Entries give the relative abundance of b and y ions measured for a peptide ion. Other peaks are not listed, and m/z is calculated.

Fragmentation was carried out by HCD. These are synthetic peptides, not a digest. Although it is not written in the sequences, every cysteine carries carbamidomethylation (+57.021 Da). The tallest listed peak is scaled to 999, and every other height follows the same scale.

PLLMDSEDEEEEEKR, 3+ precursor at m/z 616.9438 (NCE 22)
152.111 8 y2(2+)
175.119 20 y1
211.144 355 b2
216.632 4 y3(2+)
303.214 54 y2
324.228 121 b3
345.674 25 y5(2+)
410.196 24 y6(2+)
432.257 17 y3
455.269 27 b4
474.717 43 y7(2+)
532.231 26 y8(2+)
561.299 20 y4
570.296 34 b5
596.752 14 y9(2+)
640.268 96 y10(2+)
657.328 6 b6
690.342 38 y5
697.781 164 y11(2+)
763.302 382 y12(2+)
786.370 12 b7
819.384 33 y6
819.844 999 y13(2+)
876.386 204 y14(2+)
901.397 34 b8
948.427 14 y7
1030.440 22 b9
1063.454 15 y8
1159.482 16 b10
1288.525 8 b11
1394.555 12 y11

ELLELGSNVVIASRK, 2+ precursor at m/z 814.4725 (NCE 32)
147.113 19 y1
243.134 673 b2
303.214 22 y2
356.218 251 b3
390.246 74 y3
461.283 221 y4
485.261 225 b4
515.804 29 y10(2+)
572.346 105 y11(2+)
574.367 201 y5
598.345 38 b5
636.867 107 y12(2+)
673.436 237 y6
693.409 155 y13(2+)
742.398 7 b7
749.951 31 y14(2+)
772.504 106 y7
856.441 18 b8
886.547 134 y8
955.509 48 b9
973.579 212 y9
1030.600 999 y10
1054.578 7 b10
1143.684 457 y11
1272.727 275 y12
1385.811 72 y13

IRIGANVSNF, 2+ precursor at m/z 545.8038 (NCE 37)
166.086 263 y1
270.192 81 b2
280.129 85 y2
313.193 60 b6(2+)
362.727 30 b7(2+)
383.277 20 b3
406.243 12 b8(2+)
440.298 38 b4
511.335 136 b5
625.378 999 b6
724.446 178 b7
811.478 157 b8
925.521 132 b9
977.516 23 y9

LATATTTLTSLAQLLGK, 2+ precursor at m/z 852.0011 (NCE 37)
147.113 364 y1
185.128 999 b2
204.134 816 y2
286.176 607 b3
317.218 796 y3
430.302 478 y4
558.361 383 y5
629.398 465 y6
829.514 509 y8
930.562 883 y9
1043.646 466 y10
1144.694 394 y11
1245.741 432 y12

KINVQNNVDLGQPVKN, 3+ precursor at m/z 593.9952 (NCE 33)
133.061 586 y1
229.142 121 y4(2+)
242.186 114 b2
261.156 640 y2
292.182 36 b5(2+)
293.171 30 y5(2+)
349.203 31 b6(2+)
356.229 105 b3
360.224 52 y3
406.225 281 b7(2+)
455.298 233 b4
455.759 104 b8(2+)
457.277 999 y4
485.272 33 y9(2+)
513.272 82 b9(2+)
583.356 182 b5
642.357 348 y6
663.344 40 y12(2+)
697.399 211 b6
755.441 179 y7
760.415 56 b14(2+)
811.442 352 b7
870.468 548 y8
910.510 79 b8
969.536 62 y9
1025.537 200 b9